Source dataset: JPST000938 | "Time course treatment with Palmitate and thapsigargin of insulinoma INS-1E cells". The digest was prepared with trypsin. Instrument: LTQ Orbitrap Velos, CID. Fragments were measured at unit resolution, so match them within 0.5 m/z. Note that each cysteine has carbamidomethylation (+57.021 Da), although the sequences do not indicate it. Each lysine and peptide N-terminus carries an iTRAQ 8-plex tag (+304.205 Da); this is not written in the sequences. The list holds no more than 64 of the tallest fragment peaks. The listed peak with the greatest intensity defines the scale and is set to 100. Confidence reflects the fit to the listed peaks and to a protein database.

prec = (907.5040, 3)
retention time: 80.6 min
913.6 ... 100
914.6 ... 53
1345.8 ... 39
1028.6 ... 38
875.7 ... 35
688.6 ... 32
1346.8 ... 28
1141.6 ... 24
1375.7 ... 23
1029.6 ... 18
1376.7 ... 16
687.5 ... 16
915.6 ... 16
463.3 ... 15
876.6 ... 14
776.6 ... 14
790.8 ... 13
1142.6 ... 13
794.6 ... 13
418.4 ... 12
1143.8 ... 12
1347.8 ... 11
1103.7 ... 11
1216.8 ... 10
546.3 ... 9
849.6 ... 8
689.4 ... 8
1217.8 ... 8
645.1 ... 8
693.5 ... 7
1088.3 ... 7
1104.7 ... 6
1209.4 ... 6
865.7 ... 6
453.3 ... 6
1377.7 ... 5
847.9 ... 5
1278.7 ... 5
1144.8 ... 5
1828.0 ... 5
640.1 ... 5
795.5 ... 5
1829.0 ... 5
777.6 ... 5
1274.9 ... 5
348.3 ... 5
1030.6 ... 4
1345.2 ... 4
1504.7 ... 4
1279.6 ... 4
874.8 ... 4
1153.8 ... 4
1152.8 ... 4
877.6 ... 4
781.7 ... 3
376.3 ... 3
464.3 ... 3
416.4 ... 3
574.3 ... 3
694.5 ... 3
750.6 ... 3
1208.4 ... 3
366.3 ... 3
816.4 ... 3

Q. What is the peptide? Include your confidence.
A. IQFTVPLLEPHLDPEAAEQIR (prob. 0.99)

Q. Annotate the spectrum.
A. y3 at 416.4, b1 at 418.4, b2 at 546.3, y11 2+ at 640.1, y6 at 687.5, y12 2+ at 688.6, b3 at 693.5, b3 iso1 at 694.5, b4-H2O at 776.6, b11 2+ at 790.8, b4 at 794.6, b4 iso1 at 795.5, y7 at 816.4, b5-H2O at 875.7, b5-H2O iso1 at 876.6, y8 at 913.6, y9 at 1028.6, y9 iso1 at 1029.6, y19 2+ at 1088.3, b7 at 1103.7, b7 iso1 at 1104.7, y10 at 1141.6, y10 iso1 at 1142.6, b8 at 1216.8, b8 iso1 at 1217.8, y11 at 1278.7, y11 iso1 at 1279.6, b9 at 1345.8, b9 iso1 at 1346.8, y12 at 1375.7, y12 iso1 at 1376.7, y13 at 1504.7, y16 at 1828.0, y16 iso1 at 1829.0